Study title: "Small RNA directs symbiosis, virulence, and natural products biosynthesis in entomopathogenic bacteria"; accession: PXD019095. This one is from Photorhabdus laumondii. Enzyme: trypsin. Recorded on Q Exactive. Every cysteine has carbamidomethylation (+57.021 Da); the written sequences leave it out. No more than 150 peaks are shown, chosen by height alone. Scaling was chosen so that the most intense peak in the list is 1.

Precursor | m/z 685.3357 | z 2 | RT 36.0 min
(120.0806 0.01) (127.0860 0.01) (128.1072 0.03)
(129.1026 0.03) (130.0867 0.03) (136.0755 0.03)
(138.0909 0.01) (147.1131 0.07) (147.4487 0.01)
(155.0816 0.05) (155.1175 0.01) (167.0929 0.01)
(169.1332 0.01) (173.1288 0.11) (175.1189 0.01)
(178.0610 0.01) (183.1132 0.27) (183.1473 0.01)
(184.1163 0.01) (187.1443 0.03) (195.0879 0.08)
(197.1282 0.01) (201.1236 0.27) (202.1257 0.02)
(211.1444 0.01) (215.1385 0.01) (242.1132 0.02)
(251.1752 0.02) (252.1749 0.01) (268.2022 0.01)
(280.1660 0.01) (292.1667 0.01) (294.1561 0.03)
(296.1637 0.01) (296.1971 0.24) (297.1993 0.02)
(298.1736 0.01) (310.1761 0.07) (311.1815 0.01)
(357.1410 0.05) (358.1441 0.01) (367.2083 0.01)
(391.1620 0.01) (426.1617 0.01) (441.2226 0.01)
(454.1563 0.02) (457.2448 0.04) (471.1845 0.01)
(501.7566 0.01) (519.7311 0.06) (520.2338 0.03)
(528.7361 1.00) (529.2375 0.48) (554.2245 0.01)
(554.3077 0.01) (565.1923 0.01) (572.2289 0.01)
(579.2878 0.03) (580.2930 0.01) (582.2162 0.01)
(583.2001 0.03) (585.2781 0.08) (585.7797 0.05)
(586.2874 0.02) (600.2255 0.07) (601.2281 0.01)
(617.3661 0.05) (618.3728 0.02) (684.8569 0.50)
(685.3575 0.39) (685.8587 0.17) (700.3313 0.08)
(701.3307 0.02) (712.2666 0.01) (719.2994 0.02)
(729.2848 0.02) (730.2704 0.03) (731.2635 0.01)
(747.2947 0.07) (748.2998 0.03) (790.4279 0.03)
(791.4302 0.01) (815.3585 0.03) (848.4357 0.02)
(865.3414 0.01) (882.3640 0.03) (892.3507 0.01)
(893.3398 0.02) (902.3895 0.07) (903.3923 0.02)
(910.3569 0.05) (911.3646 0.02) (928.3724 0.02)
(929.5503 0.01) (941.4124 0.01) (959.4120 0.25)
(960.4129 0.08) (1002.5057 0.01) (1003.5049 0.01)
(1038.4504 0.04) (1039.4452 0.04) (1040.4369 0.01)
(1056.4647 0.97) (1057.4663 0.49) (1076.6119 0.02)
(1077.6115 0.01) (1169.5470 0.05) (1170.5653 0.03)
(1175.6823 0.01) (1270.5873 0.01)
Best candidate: VTIPGSDNEFYK (99%)
Precursor error: +0.5 ppm; Share of listed intensity explained: 74%; Bond coverage: 10 of 11; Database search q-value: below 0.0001; Protein match: Outer membrane protein assembly factor BamA (bamA, Q7N8N9); Protein positions: 598-609; Organism: Photorhabdus laumondii; Measured neutral mass: 1368.657 Da
What each peak is: [(120.08, "imm. F"), (127.09, "int. PG-CO"), (129.10, "y_1-H2O"), (130.09, "y_1-NH3"), (136.08, "imm. Y"), (147.11, "y_1"), (155.08, "int. PG"), (173.13, "a_2"), (183.11, "b_2-H2O"), (183.15, "int. IP-CO"), (184.12, "b_2-H2O+i"), (187.14, "int. TI-CO"), (197.13, "int. TI-H2O"), (201.12, "b_2"), (202.13, "b_2+i"), (211.14, "int. IP"), (215.14, "int. TI"), (242.11, "int. PGS"), (292.17, "y_2-H2O"), (296.20, "b_3-H2O"), (297.20, "b_3-H2O+i"), (310.18, "y_2"), (311.18, "y_2+i"), (357.14, "int. PGSD"), (358.14, "int. PGSD+i"), (391.16, "int. NEF"), (457.24, "y_3"), (471.18, "int. PGSDN"), (519.73, "y_9-H2O(2+)"), (520.23, "y_9-H2O(2+)+i"), (528.74, "y_9(2+)"), (529.24, "y_9(2+)+i"), (554.22, "int. NEFY"), (585.28, "y_10(2+)"), (585.78, "y_10(2+)+i"), (586.29, "y_10(2+)+2i"), (600.23, "int. PGSDNE"), (601.23, "int. PGSDNE+i"), (700.33, "y_5"), (701.33, "y_5+i"), (815.36, "y_6"), (902.39, "y_7"), (903.39, "y_7+i"), (959.41, "y_8"), (960.41, "y_8+i"), (1038.45, "y_9-H2O"), (1039.45, "y_9-H2O+i"), (1040.44, "y_9-H2O+2i"), (1056.46, "y_9"), (1057.47, "y_9+i"), (1169.55, "y_10"), (1170.57, "y_10+i"), (1270.59, "y_11")]